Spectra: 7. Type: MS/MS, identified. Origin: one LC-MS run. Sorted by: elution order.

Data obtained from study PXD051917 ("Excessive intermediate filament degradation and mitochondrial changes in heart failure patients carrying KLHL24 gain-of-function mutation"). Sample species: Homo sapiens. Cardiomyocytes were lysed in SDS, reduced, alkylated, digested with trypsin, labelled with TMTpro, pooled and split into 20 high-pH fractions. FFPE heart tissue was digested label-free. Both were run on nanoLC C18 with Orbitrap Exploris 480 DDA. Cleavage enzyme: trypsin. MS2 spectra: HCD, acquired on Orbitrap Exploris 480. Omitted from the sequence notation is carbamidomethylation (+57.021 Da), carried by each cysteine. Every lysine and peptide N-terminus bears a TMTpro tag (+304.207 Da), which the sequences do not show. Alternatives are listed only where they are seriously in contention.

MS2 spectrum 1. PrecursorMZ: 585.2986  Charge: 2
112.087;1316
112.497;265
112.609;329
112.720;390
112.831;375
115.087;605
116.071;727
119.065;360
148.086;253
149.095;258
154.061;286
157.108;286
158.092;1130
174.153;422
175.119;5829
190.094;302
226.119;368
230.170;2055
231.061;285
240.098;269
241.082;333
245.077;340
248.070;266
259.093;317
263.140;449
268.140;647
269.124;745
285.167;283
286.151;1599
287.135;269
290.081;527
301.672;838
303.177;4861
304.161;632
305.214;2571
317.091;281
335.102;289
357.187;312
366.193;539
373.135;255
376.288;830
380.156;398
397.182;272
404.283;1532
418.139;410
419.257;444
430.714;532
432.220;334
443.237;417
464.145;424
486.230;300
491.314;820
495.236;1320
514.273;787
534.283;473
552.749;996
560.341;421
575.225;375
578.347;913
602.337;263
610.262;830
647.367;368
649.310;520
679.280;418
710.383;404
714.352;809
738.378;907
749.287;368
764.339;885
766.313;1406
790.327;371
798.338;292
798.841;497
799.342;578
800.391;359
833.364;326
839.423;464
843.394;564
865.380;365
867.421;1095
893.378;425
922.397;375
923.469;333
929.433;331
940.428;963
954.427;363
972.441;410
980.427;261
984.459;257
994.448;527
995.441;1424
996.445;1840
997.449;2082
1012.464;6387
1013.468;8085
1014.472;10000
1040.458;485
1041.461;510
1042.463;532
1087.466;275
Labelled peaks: 175.119 = y1; 303.177 = y2; 305.214 = whole tag; 286.151 = y2-NH3; 404.283 = b1; 766.313 = y6; 112.087 = Imm-R-NH3; 158.092 = y1-NH3; 867.421 = b5; 578.347 = b3; 738.378 = b4; 376.288 = a1; 491.314 = b2; 839.423 = a5; 464.145 = int(SSCE); 560.341 = b3-H2O; 679.280 = y5; 418.139 = int(CEQ); 710.383 = a4; 575.225 = y4-NH3; 749.287 = y6-NH3; 432.220 = y3; 335.102 = int(SSC); 157.108 = y1-H2O; 285.167 = y2-H2O; 317.091 = int(SSC-H2O)
Best hit: VSSCEQR [0.99]
Calculated monoisotopic mass: 1168.5831 Da
Matched intensity: 32%
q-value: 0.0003
Taxon: Homo sapiens
Measured neutral mass: 1168.583 Da
Likely also present: NDDDEEEAARER (3+, m/z 584.94): 304.161 = y2; 534.283 = b2; 602.337 = y5; 649.310 = b3; 764.339 = b4; 893.378 = b5

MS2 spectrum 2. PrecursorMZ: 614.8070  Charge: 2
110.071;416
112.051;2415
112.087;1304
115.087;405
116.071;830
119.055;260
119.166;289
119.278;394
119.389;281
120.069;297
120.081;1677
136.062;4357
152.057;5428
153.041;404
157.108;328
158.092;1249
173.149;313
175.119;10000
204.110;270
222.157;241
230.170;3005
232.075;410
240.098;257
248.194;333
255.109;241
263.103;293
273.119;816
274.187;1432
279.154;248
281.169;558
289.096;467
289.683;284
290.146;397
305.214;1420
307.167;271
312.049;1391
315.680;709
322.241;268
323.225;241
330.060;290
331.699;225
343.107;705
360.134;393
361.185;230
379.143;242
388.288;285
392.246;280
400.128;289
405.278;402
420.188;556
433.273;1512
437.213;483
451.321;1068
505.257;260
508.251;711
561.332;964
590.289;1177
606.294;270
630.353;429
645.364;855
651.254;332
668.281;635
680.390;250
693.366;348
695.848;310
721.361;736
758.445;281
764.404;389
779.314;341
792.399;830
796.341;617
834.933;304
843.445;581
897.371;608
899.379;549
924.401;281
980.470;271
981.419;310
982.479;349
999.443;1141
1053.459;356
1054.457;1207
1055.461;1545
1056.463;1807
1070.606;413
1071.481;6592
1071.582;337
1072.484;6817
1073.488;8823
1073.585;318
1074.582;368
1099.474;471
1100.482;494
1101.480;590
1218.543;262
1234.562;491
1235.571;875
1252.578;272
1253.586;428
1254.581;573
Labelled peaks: 175.119 = y1; 120.081 = Imm-F; 433.273 = b1; 305.214 = whole tag; 112.087 = Imm-R-NH3; 158.092 = y1-NH3; 561.332 = b2; 792.399 = b4; 273.119 = y2-NH3; 721.361 = b3; 508.251 = y4; 668.281 = y5; 796.341 = y6; 420.188 = y3-NH3; 437.213 = y3; 405.278 = a1; 290.146 = y2; 360.134 = int(QCA); 764.404 = a4; 693.366 = a3; 779.314 = y6-NH3; 651.254 = y5-NH3; 157.108 = y1-H2O; 606.294 = precursor-NH3++; 379.143 = int(CAF)
Best hit: QQCAFDR [0.99]
Calculated monoisotopic mass: 1227.5991 Da
Matched intensity: 27%
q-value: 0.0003
Measured neutral mass: 1227.599 Da

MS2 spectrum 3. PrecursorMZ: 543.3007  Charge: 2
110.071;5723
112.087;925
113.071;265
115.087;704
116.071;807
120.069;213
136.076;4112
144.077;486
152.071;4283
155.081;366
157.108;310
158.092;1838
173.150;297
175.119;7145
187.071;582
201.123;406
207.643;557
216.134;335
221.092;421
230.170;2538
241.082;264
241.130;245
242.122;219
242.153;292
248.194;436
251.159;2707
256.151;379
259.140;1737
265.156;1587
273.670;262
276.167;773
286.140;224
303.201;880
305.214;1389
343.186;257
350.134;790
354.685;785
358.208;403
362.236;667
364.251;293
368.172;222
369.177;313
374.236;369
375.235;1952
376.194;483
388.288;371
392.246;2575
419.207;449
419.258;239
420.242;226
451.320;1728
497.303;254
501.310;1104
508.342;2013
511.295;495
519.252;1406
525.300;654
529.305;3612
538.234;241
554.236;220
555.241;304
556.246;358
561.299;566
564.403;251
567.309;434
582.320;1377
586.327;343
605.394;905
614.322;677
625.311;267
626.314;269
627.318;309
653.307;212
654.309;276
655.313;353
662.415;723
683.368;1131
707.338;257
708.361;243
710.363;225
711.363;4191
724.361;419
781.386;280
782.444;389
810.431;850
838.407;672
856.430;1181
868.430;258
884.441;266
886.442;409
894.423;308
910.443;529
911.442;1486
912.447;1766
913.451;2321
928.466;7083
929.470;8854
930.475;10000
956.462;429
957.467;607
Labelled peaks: 175.119 = y1; 711.363 = b4; 136.076 = Imm-Y; 375.235 = y3; 158.092 = y1-NH3; 259.140 = y2-NH3; 305.214 = whole tag; 582.320 = b3; 683.368 = a4; 112.087 = Imm-R-NH3; 810.431 = b5; 350.134 = int(YGE); 276.167 = y2; 362.236 = b1; 525.300 = b2; 561.299 = y5; 724.361 = y6; 358.208 = y3-NH3; 157.108 = y1-H2O; 707.338 = y6-NH3; 497.303 = a2; 286.140 = int(GEV)
Best hit: GYGEVTR [0.99]
Calculated monoisotopic mass: 1084.5838 Da
Matched intensity: 27%
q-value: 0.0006
Taxon: Homo sapiens
Measured neutral mass: 1084.587 Da

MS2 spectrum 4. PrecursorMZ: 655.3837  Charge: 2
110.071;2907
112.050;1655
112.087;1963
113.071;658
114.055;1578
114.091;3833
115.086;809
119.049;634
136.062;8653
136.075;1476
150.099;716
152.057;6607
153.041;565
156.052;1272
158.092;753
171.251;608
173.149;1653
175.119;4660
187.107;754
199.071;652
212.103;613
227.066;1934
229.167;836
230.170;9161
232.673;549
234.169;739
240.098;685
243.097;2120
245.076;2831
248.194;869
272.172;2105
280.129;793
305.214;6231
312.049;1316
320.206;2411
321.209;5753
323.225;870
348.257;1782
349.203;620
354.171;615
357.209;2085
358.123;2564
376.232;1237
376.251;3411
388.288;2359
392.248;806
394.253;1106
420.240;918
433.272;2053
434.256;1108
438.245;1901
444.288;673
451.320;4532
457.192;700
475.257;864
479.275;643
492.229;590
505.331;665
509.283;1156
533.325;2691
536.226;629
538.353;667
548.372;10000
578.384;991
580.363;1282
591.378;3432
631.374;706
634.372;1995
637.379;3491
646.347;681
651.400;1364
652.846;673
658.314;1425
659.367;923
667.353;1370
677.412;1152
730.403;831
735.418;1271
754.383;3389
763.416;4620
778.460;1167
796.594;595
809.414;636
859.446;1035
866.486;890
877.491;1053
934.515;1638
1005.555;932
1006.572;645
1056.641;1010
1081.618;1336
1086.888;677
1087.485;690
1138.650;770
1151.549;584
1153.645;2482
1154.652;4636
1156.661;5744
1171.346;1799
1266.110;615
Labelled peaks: 305.214 = whole tag; 763.416 = y4-NH3; 451.320 = y1; 376.251 = b1; 433.272 = b2; 634.372 = y3-NH3; 348.257 = a1; 934.515 = y6; 651.400 = y3; 580.363 = y2; 877.491 = y5; 859.446 = b6; 659.367 = b4; 730.403 = b5; 631.374 = a4
Best hit: AGPEAEK [0.90]
Calculated monoisotopic mass: 1308.7535 Da
Matched intensity: 18%
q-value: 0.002
Taxon: Homo sapiens
Measured neutral mass: 1308.753 Da

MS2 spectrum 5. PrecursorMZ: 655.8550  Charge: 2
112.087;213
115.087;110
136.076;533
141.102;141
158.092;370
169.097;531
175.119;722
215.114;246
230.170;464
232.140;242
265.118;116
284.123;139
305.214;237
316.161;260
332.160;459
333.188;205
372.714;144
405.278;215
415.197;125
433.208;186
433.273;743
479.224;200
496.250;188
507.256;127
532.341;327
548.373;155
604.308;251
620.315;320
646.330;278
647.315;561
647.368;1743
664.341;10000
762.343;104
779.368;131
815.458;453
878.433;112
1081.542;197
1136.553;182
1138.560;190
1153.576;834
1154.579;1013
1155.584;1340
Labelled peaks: 664.341 = y6; 647.368 = b3; 433.273 = b1; 175.119 = y1; 647.315 = y6-NH3; 136.076 = Imm-Y; 169.097 = int(PA); 332.160 = int(PAY); 815.458 = b5; 158.092 = y1-NH3; 532.341 = b2; 646.330 = y6-H2O; 316.161 = y3-NH3; 215.114 = y2-NH3; 232.140 = y2; 305.214 = whole tag; 405.278 = a1; 112.087 = Imm-R-NH3; 333.188 = y3; 479.224 = y4-NH3; 496.250 = y4; 433.208 = int(PAYT); 141.102 = int(PA-CO); 284.123 = int(DPA); 779.368 = y7; 265.118 = int(YT); 878.433 = y8; 762.343 = y7-NH3
Best hit: QVDPAYTGR [0.99]
Calculated monoisotopic mass: 1309.6951 Da
Matched intensity: 78%
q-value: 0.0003
Taxon: Homo sapiens
Measured neutral mass: 1309.695 Da

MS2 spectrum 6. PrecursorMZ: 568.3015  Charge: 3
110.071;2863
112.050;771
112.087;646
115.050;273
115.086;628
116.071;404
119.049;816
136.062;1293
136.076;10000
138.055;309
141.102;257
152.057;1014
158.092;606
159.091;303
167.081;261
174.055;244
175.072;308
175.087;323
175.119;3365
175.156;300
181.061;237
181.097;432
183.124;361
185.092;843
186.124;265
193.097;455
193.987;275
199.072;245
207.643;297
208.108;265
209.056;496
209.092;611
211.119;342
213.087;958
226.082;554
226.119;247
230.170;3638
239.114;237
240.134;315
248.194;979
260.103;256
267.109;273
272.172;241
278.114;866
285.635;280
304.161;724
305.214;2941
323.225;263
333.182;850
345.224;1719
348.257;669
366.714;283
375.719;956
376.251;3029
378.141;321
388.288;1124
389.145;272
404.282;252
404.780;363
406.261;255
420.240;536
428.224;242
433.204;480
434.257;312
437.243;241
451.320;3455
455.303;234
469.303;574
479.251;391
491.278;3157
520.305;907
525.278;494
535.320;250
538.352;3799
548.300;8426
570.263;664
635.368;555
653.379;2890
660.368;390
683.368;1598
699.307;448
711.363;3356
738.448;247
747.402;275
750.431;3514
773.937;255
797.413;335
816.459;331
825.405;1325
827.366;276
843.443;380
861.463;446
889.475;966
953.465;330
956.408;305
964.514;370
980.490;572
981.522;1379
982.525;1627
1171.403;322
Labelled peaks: 136.076 = Imm-Y; 548.300 = b3; 538.352 = y2; 750.431 = y4; 451.320 = y1; 711.363 = b4; 491.278 = b2; 376.251 = b1; 305.214 = whole tag; 653.379 = y3; 683.368 = a4; 825.405 = b5; 213.087 = int(PD); 375.719 = y4++; 520.305 = a3; 278.114 = int(YN); 185.092 = int(PD-CO); 348.257 = a1; 635.368 = y3-H2O; 861.463 = y5-NH3; 797.413 = a5; 953.465 = b6; 366.714 = y4-H2O++; 226.119 = int(QP)
Best hit: ADGYNQPDSK [0.99]
Calculated monoisotopic mass: 1701.8819 Da
Matched intensity: 55%
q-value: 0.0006
Measured neutral mass: 1701.883 Da

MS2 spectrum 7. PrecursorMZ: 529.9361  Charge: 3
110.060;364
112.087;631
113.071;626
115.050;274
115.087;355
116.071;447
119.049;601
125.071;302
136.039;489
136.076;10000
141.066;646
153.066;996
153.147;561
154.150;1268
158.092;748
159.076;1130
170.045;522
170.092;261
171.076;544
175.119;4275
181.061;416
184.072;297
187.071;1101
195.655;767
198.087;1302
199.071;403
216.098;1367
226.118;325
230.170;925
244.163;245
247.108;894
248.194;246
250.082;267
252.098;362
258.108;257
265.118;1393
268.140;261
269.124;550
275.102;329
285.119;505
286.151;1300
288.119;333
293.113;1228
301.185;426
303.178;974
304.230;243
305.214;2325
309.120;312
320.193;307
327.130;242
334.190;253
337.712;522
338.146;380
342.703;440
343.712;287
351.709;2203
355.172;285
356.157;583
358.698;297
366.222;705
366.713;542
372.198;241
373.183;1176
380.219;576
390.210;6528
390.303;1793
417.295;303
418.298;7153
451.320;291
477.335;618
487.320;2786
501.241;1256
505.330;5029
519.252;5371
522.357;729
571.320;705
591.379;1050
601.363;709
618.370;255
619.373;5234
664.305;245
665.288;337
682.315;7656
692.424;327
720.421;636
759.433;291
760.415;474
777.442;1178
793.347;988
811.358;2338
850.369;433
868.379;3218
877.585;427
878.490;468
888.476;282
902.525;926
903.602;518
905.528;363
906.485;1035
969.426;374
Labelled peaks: 136.076 = Imm-Y; 682.315 = y5; 418.298 = b1; 390.210 = y3; 519.252 = y4; 619.373 = b3; 505.330 = b2; 175.119 = y1; 868.379 = y7; 487.320 = b2-H2O; 811.358 = y6; 305.214 = whole tag; 390.303 = a1; 265.118 = int(EY-CO); 216.098 = int(NT); 198.087 = int(NT-H2O); 286.151 = y2-NH3; 501.241 = y4-H2O; 293.113 = int(EY); 777.442 = b5; 373.183 = y3-NH3; 159.076 = int(TG); 187.071 = int(GE); 591.379 = a3; 906.485 = b6; 793.347 = y6-H2O; 303.178 = y2; 158.092 = y1-NH3; 601.363 = b3-H2O; 141.066 = int(TG-H2O); 720.421 = b4; 112.087 = Imm-R-NH3; 477.335 = a2; 760.415 = b5-NH3; 878.490 = a6; 850.369 = y7-H2O; 969.426 = y8; 665.288 = y5-NH3; 288.119 = int(TGE); 275.102 = int(EY-H2O); 692.424 = a4; 759.433 = b5-H2O; 888.476 = b6-H2O; 664.305 = y5-H2O; 372.198 = y3-H2O
Best hit: LSNTGEYESQR [0.99]
Calculated monoisotopic mass: 1586.7861 Da
Matched intensity: 76%
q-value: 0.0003
Taxon: Homo sapiens
Measured neutral mass: 1586.786 Da